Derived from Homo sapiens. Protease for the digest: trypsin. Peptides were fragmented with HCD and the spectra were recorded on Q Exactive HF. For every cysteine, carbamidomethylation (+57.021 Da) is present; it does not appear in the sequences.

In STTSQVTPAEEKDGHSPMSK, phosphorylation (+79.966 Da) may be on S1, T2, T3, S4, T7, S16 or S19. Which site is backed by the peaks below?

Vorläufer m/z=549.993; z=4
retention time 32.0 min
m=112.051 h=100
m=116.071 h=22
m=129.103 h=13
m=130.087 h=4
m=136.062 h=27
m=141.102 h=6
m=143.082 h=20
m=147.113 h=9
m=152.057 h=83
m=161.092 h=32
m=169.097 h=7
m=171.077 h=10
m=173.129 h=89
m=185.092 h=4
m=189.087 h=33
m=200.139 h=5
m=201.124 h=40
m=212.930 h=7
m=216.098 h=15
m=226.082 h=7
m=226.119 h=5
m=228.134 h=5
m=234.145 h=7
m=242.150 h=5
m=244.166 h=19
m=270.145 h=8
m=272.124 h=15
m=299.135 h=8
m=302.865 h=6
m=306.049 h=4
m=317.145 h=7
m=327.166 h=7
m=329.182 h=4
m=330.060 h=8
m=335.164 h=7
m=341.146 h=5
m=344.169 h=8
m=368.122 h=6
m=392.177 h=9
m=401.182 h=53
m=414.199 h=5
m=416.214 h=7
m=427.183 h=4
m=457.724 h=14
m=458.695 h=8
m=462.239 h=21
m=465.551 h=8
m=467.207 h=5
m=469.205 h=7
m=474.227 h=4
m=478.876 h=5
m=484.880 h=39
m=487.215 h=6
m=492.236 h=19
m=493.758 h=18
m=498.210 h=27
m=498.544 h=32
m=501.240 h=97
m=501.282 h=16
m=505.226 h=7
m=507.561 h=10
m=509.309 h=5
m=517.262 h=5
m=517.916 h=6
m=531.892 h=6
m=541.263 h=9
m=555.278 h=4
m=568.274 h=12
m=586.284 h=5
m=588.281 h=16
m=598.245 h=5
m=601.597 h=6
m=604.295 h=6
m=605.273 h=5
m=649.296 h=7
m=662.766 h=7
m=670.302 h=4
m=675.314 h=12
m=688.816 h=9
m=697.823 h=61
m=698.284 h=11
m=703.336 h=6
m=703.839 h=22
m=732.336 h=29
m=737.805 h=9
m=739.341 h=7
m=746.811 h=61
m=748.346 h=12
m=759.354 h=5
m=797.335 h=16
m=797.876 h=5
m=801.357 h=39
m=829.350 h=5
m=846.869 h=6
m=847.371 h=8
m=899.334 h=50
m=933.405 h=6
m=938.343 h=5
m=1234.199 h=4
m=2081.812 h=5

Ion(s) y2 at 234.145 and y4 at 462.239: match for S16, no match for S19. Localization to S16 is in line with y13³⁺ at 498.210, y12²⁺ at 698.284 and y13²⁺ at 746.811; localization to T7 is not. Putting the modification on S16 matches y13³⁺ at 498.210, y13²⁺ at 746.811 and y14²⁺ at 797.335; putting it on S4 does not. With the modification at S16, the peptide reads STTSQVTPAEEKDGHS(+79.97)PMSK.

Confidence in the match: 0.98
Interpreted peaks:
| m/z | ion |
|---|---|
| 147.11 | y1 |
| 234.15 | y2 |
| 462.24 | y4 |
| 938.34 | y8 |
| 598.25 | y10²⁺ |
| 662.77 | y11²⁺ |
| 698.28 | y12²⁺ |
| 746.81 | y13²⁺ |
| 498.21 | y13³⁺ |
| 797.34 | y14²⁺ |
| 531.89 | y14³⁺ |
| 846.87 | y15²⁺ |
| 189.09 | b2 |
| 505.23 | b5 |
| 604.30 | b6 |
| 129.10 | y1-H2O |
| 130.09 | y1-NH3 |
| 649.30 | y12-H3PO4²⁺ |
| 697.82 | y13-H3PO4²⁺ |
| 737.81 | y13-H2O²⁺ |
| 748.35 | y14-H3PO4²⁺ |
| 797.88 | y15-H3PO4²⁺ |
| 171.08 | b2-H2O |
| 272.12 | b3-H2O |
| 487.22 | b5-H2O |
| 586.28 | b6-H2O |
| 161.09 | a2 |
| 270.15 | internal-TPA |
| 299.14 | internal-TSQ-H2O |
| 317.15 | internal-TSQ |
| 329.18 | internal-QVT |
| 416.21 | internal-TSQV |
| 427.18 | internal-PAEE |
| 555.28 | internal-PAEEK |
| 670.30 | internal-PAEEKD |
| 498.54 | y13³⁺+i |
| 847.37 | y15²⁺+i |